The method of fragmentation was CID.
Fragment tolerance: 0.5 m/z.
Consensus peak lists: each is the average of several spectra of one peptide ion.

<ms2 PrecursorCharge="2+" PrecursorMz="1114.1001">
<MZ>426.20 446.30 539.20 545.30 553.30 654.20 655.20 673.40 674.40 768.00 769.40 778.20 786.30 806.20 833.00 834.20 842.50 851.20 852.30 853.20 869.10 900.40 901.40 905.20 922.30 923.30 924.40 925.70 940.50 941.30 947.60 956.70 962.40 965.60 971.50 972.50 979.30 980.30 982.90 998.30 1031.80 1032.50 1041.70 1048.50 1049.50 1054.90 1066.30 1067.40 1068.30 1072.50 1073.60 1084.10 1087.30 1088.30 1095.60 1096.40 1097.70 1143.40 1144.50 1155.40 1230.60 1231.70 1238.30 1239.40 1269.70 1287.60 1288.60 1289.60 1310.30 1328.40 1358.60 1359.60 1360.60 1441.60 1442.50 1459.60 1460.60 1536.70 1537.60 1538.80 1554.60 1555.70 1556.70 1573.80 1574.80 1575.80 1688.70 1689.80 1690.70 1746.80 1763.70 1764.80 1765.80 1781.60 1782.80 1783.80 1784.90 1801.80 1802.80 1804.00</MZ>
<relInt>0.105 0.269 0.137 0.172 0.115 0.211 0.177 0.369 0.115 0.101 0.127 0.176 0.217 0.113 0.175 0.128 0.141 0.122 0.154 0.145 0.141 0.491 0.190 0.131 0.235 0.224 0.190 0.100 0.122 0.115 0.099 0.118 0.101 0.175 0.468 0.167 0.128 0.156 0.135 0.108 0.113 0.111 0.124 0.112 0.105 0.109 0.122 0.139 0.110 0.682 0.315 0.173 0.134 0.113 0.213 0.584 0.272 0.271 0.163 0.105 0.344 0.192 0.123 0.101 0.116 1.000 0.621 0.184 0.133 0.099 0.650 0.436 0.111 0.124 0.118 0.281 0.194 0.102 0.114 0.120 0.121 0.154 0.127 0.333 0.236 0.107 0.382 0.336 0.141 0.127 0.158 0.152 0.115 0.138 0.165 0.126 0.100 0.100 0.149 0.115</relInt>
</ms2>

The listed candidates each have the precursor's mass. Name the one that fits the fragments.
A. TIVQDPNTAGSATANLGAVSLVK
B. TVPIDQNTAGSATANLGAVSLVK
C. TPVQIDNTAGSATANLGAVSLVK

Which one? C, TPVQIDNTAGSATANLGAVSLVK. Looking at matched b and y ions, we get 22 for A, 24 for B and 27 for C.

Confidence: 0.99
Peak labels:
426.20 b4+
446.30 y4+
539.20 b5+
545.30 y5+
654.20 b6+
673.40 y7+
674.40 y7+ 13C
769.40 y8-NH3+
786.30 y8+
851.20 b8-H2O+
852.30 b8-NH3+
900.40 y9+
922.30 b9-H2O+
965.60 y20++
971.50 y10+
972.50 y10+ 13C
979.30 b10-H2O+
980.30 b10-NH3+
1066.30 b11-H2O+
1067.40 b11-NH3+
1068.30 b11-NH3+ 13C
1072.50 y11+
1073.60 y11+ 13C
1143.40 y12+
1144.50 y12+ 13C
1155.40 b12+
1230.60 y13+
1231.70 y13+ 13C
1287.60 y14+
1288.60 y14+ 13C
1358.60 y15+
1359.60 y15+ 13C
1441.60 b15+
1442.50 b15+ 13C
1459.60 y16+
1460.60 y16+ 13C
1536.70 b16-H2O+
1537.60 b16-NH3+
1554.60 b16+
1555.70 y17-H2O+
1573.80 y17+
1574.80 y17+ 13C
1688.70 y18+
1689.80 y18+ 13C
1763.70 b19-H2O+
1764.80 b19-H2O+ 13C
1801.80 y19+